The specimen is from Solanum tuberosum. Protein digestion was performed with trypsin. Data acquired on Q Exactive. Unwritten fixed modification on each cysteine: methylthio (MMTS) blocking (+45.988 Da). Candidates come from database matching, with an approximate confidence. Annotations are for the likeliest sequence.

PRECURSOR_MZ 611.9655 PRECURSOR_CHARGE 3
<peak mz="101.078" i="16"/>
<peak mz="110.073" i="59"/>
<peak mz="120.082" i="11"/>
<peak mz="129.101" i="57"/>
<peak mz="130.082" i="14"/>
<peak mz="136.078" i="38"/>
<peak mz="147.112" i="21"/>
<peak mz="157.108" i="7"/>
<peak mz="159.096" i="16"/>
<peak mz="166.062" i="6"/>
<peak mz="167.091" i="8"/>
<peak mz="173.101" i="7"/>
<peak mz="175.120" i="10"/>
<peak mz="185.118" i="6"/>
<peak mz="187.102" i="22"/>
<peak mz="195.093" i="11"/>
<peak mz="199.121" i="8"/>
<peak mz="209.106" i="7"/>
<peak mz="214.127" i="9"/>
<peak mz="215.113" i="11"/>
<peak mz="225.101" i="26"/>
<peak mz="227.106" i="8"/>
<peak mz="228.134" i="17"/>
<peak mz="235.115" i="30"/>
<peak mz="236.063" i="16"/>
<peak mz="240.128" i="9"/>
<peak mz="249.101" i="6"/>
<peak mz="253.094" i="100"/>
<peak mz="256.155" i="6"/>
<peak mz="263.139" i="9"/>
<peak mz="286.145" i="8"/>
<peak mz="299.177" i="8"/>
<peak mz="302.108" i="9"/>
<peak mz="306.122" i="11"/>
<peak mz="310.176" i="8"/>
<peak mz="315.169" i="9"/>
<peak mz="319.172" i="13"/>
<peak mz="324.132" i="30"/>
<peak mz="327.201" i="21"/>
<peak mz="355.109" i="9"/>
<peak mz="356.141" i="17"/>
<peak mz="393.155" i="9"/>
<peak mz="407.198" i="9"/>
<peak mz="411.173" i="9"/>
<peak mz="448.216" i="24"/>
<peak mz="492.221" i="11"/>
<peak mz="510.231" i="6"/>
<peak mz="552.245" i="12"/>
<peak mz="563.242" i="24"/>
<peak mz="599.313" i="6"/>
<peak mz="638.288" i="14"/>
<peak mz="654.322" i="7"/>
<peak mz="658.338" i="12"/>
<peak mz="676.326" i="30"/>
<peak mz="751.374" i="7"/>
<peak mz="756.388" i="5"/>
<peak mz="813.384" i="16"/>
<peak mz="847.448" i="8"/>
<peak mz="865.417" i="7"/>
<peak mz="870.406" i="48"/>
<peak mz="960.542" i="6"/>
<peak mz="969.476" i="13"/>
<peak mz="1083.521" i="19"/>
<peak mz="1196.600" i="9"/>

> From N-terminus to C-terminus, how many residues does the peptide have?
The peptide is 17 residues long.

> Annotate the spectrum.
175.120  y1
319.172  y3
448.216  y4
563.242  y5
676.326  y6
813.384  y7
407.198  y7(2+)
870.406  y8
969.476  y9
1083.521  y10
1196.600  y11
253.094  b2
324.132  b3
510.231  b5
638.288  b6
751.374  b7
865.417  b8
157.108  y1-H2O
215.113  y2-NH3
654.322  y12-NH3(2+)
306.122  b3-H2O
393.155  b4-H2O
492.221  b5-H2O
225.101  a2
209.106  internal HA
228.134  internal VQ
315.169  internal SVQ
327.201  internal LNV
110.073  imm(H)

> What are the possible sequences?
* DHASVQLNVGHLDESGR, high

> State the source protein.
40S ribosomal protein S21 (LOC102591827, M0ZPV5), residues 28 to 44 (not unique: other genes encoding it, 1).

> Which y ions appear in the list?
y1, y3, y4, y5, y6, y7, y8, y9, y10 and y11.

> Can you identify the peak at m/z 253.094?
Assignment for m/z 253.094: b2, i.e. the first 2 residues (DH), charge 1+.

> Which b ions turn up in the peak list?
b2, b3, b5, b6, b7 and b8.